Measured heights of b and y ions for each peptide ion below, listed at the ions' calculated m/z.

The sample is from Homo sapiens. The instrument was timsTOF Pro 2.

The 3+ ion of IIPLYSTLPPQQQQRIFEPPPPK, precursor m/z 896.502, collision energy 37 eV
324.228	195	b3
535.324	309	y5
600.376	374	b5
687.408	674	b6
788.455	763	b7
811.435	333	y7
893.984	861	y15++
901.539	455	b8
950.526	999	y16++
998.592	658	b9
1001.049	666	y17++
1044.565	690	y18++
1126.097	845	y19++
1182.639	682	y20++
1231.166	699	y21++

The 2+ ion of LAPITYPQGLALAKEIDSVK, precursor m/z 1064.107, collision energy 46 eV
282.181	999	b3
333.213	213	y3
395.265	378	b4
448.240	766	y4
496.313	941	b5
659.376	776	b6
690.367	689	y6
818.462	592	y7
941.509	699	b9
1002.583	592	y9
1073.620	553	y10
1243.726	834	y12
1468.837	640	y14
1566.889	310	b15

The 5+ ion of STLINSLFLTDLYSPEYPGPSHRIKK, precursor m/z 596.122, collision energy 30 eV
415.255	435	b4
461.783	841	y8++
510.309	865	y9++
591.841	999	y10++
616.330	454	b6
656.362	354	y11++
681.452	531	y5
704.888	473	y12++
729.414	148	b7
748.404	540	y13++
829.936	569	y14++
865.537	368	y7
876.483	272	b8
922.558	473	y8
943.992	483	y16++
989.567	249	b9
994.515	387	y17++
1019.611	296	y9
1205.641	363	b11
1281.671	268	y22++
1408.770	306	y12